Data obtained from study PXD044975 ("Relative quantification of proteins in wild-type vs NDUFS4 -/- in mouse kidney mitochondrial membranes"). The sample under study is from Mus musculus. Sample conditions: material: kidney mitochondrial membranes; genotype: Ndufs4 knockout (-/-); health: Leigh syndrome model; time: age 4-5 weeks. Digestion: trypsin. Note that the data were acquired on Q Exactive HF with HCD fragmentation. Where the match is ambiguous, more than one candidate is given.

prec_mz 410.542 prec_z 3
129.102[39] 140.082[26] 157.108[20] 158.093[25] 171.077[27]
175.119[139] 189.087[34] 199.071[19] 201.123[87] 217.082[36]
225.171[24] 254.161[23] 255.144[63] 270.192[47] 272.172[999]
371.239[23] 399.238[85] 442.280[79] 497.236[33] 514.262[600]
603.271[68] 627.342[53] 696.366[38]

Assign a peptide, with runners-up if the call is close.
  RLEDISEDPR 0.99

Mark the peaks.
y1-H2O = 157.108; y1-NH3 = 158.093; y1 = 175.119; internal SE-CO = 189.087; internal SE-H2O = 199.071; internal IS = 201.123; internal SE = 217.082; y2-H2O = 254.161; y2-NH3 = 255.144; b2 = 270.192; y2 = 272.172; a3 = 371.239; b3 = 399.238; b4-NH3 = 497.236; b4 = 514.262; y5 = 603.271; b5 = 627.342; b6-H2O = 696.366

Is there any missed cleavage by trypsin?
The peptide has 1, after R1.

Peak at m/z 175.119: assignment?
The ion y1 gives the peak at m/z 175.119; it corresponds to the last residue (R), charge 1+.

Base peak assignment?
m/z 272.172 = y2; the last 2 residues (PR), charge 1+.

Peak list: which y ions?
y1, y2 and y5.